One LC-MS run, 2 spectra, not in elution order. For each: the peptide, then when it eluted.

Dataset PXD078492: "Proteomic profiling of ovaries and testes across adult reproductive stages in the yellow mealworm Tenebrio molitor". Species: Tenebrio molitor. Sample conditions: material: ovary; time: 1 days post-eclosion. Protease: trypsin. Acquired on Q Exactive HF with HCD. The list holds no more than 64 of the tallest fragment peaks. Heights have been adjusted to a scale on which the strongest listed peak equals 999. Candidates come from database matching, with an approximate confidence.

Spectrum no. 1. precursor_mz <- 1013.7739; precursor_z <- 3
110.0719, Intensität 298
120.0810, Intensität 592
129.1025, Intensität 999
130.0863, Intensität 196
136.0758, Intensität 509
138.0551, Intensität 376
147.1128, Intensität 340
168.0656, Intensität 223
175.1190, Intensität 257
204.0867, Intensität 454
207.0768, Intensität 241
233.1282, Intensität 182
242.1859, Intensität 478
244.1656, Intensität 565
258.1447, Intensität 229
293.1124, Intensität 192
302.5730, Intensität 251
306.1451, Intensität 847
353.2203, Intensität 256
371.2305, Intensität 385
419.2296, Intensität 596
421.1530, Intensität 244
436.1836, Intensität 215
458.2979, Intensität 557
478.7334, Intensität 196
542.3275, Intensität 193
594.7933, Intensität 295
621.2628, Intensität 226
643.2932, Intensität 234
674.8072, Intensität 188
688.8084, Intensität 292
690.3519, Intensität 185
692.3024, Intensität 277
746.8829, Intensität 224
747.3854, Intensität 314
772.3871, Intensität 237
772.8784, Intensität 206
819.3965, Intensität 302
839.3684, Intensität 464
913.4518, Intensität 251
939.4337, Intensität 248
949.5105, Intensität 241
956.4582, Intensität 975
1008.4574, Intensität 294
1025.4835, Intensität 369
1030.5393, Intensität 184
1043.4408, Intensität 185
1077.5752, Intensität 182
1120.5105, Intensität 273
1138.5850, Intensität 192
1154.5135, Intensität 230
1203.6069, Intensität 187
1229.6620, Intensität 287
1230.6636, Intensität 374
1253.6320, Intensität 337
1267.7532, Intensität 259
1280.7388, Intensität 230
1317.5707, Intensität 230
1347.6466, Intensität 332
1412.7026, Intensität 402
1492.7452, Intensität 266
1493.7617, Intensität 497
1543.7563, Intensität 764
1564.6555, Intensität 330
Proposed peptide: (+43.01)-YVLRDEHPYC(+57.02)VSC(+57.02)YESVFANAC(+57.02)EK (prob. 0.90)
Fragment assignments:
110.0719, Intensität 298 "imm(H)"
120.0810, Intensität 592 "imm(F)"
129.1025, Intensität 999 "y1-H2O"
130.0863, Intensität 196 "y1-NH3"
136.0758, Intensität 509 "imm(Y)"
138.0551, Intensität 376 "?"
147.1128, Intensität 340 "y1"
168.0656, Intensität 223 "?"
175.1190, Intensität 257 "?"
204.0867, Intensität 454 "?"
207.0768, Intensität 241 "b1"
233.1282, Intensität 182 "?"
242.1859, Intensität 478 "?"
244.1656, Intensität 565 "?"
258.1447, Intensität 229 "y2-H2O"
293.1124, Intensität 192 "internal-YE"
302.5730, Intensität 251 "?"
306.1451, Intensität 847 "b2"
353.2203, Intensität 256 "?"
371.2305, Intensität 385 "?"
419.2296, Intensität 596 "b3"
421.1530, Intensität 244 "internal-PYC(+57.02)"
436.1836, Intensität 215 "y3"
458.2979, Intensität 557 "?"
478.7334, Intensität 196 "b7++"
542.3275, Intensität 193 "?"
594.7933, Intensität 295 "?"
621.2628, Intensität 226 "y5"
643.2932, Intensität 234 "?"
674.8072, Intensität 188 "?"
688.8084, Intensität 292 "b10++"
690.3519, Intensität 185 "b5"
692.3024, Intensität 277 "y6"
746.8829, Intensität 224 "?"
747.3854, Intensität 314 "?"
772.3871, Intensität 237 "?"
772.8784, Intensität 206 "?"
819.3965, Intensität 302 "b6"
839.3684, Intensität 464 "y7"
913.4518, Intensität 251 "?"
939.4337, Intensität 248 "b7-NH3"
949.5105, Intensität 241 "?"
956.4582, Intensität 975 "b7"
1008.4574, Intensität 294 "y9-NH3"
1025.4835, Intensität 369 "y9"
1030.5393, Intensität 184 "?"
1043.4408, Intensität 185 "?"
1077.5752, Intensität 182 "?"
1120.5105, Intensität 273 "?"
1138.5850, Intensität 192 "?"
1154.5135, Intensität 230 "y10"
1203.6069, Intensität 187 "?"
1229.6620, Intensität 287 "?"
1230.6636, Intensität 374 "?"
1253.6320, Intensität 337 "?"
1267.7532, Intensität 259 "?"
1280.7388, Intensität 230 "?"
1317.5707, Intensität 230 "y11"
1347.6466, Intensität 332 "?"
1412.7026, Intensität 402 "?"
1492.7452, Intensität 266 "?"
1493.7617, Intensität 497 "?"
1543.7563, Intensität 764 "?"
1564.6555, Intensität 330 "y13"
RT: 105.4 min

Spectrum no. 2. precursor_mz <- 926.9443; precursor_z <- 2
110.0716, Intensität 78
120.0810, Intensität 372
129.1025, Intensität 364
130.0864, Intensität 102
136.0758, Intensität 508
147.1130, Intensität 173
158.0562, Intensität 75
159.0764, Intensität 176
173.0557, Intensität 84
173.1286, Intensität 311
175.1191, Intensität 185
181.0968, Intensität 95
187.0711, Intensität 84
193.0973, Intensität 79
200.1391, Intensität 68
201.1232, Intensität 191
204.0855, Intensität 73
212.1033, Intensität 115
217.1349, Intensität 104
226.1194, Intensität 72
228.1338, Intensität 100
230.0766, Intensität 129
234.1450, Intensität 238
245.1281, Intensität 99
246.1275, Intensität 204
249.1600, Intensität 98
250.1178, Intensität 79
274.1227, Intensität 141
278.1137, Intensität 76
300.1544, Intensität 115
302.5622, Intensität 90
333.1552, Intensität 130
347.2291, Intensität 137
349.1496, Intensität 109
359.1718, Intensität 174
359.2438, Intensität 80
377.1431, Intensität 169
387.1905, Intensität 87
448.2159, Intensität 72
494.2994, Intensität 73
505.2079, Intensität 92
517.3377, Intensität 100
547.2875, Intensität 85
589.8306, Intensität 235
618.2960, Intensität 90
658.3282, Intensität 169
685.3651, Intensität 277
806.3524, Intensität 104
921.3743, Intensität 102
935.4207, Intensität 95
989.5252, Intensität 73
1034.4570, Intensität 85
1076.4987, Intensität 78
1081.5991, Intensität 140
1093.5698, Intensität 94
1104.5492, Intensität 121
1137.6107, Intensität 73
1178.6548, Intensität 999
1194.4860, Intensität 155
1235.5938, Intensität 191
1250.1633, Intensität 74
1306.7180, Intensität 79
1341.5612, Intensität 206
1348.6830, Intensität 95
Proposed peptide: (+43.01)-EGFQLMDNDKDGIISK (prob. 0.90)
Fragment assignments:
110.0716, Intensität 78 "?"
120.0810, Intensität 372 "imm(F)"
129.1025, Intensität 364 "y1-H2O"
130.0864, Intensität 102 "y1-NH3"
136.0758, Intensität 508 "?"
147.1130, Intensität 173 "y1"
158.0562, Intensität 75 "?"
159.0764, Intensität 176 "?"
173.0557, Intensität 84 "b1"
173.1286, Intensität 311 "?"
175.1191, Intensität 185 "?"
181.0968, Intensität 95 "?"
187.0711, Intensität 84 "?"
193.0973, Intensität 79 "?"
200.1391, Intensität 68 "?"
201.1232, Intensität 191 "?"
204.0855, Intensität 73 "?"
212.1033, Intensität 115 "?"
217.1349, Intensität 104 "?"
226.1194, Intensität 72 "?"
228.1338, Intensität 100 "?"
230.0766, Intensität 129 "b2"
234.1450, Intensität 238 "y2"
245.1281, Intensität 99 "?"
246.1275, Intensität 204 "?"
249.1600, Intensität 98 "?"
250.1178, Intensität 79 "?"
274.1227, Intensität 141 "?"
278.1137, Intensität 76 "?"
300.1544, Intensität 115 "?"
302.5622, Intensität 90 "?"
333.1552, Intensität 130 "internal-GFQ"
347.2291, Intensität 137 "y3"
349.1496, Intensität 109 "a3"
359.1718, Intensität 174 "?"
359.2438, Intensität 80 "?"
377.1431, Intensität 169 "b3"
387.1905, Intensität 87 "?"
448.2159, Intensität 72 "?"
494.2994, Intensität 73 "?"
505.2079, Intensität 92 "b4"
517.3377, Intensität 100 "y5"
547.2875, Intensität 85 "?"
589.8306, Intensität 235 "?"
618.2960, Intensität 90 "b5"
658.3282, Intensität 169 "?"
685.3651, Intensität 277 "?"
806.3524, Intensität 104 "?"
921.3743, Intensität 102 "?"
935.4207, Intensität 95 "?"
989.5252, Intensität 73 "y9"
1034.4570, Intensität 85 "?"
1076.4987, Intensität 78 "?"
1081.5991, Intensität 140 "?"
1093.5698, Intensität 94 "?"
1104.5492, Intensität 121 "y10"
1137.6107, Intensität 73 "?"
1178.6548, Intensität 999 "?"
1194.4860, Intensität 155 "?"
1235.5938, Intensität 191 "y11"
1250.1633, Intensität 74 "?"
1306.7180, Intensität 79 "?"
1341.5612, Intensität 206 "?"
1348.6830, Intensität 95 "y12"
RT: 97.7 min